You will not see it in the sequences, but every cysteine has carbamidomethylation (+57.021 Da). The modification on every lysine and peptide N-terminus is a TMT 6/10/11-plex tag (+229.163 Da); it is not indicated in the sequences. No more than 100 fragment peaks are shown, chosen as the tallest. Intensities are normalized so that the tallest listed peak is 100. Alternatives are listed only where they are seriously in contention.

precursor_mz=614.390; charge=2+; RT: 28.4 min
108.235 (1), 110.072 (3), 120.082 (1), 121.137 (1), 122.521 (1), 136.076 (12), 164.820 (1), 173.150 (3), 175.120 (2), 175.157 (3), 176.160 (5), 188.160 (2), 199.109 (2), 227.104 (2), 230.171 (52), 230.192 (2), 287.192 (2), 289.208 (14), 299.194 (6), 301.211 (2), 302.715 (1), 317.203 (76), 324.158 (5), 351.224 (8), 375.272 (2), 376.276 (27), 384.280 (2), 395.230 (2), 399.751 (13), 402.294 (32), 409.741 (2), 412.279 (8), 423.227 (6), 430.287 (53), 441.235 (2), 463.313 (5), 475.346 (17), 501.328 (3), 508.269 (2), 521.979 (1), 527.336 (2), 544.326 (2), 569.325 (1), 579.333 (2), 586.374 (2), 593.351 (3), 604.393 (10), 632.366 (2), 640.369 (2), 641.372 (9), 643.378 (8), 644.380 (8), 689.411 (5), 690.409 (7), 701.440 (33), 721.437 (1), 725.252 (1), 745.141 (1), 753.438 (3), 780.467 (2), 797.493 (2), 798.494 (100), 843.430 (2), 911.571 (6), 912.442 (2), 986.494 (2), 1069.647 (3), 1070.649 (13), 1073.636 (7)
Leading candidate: SIPPEVK
Estimated confidence: 0.98
Also possible: none found
Modified residues: only the fixed ones; Elemental formula: C51[13C]8H100N10[15N]2O15; Monoisotopic mass: 1226.7640 Da; Explained intensity: 75%; Bonds covered: 6 of 6; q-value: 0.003; Termini: one end was not made by the enzyme
Labelled peaks:
199.109  PE-CO internal
227.104  PE internal
230.171  intact tag
289.208  a1
317.203  b1
324.158  PPE internal
351.224  y4(2+)
376.276  y1
399.751  y5(2+)
402.294  a2
412.279  b2-H2O
423.227  PPEV internal
430.287  b2
475.346  y2
527.336  b3
586.374  y3-H2O
604.393  y3
701.440  y4
753.438  b5
798.494  y5
911.571  y6

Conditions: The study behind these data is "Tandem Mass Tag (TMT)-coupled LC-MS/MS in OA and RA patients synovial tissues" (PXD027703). Sample species: Homo sapiens. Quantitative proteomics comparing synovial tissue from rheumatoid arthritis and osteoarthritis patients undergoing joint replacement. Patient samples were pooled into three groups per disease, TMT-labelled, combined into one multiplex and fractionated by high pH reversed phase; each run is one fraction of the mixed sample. Proteins were subjected to digestion with trypsin. For these measurements the instrument was Q Exactive and fragmentation was done by HCD.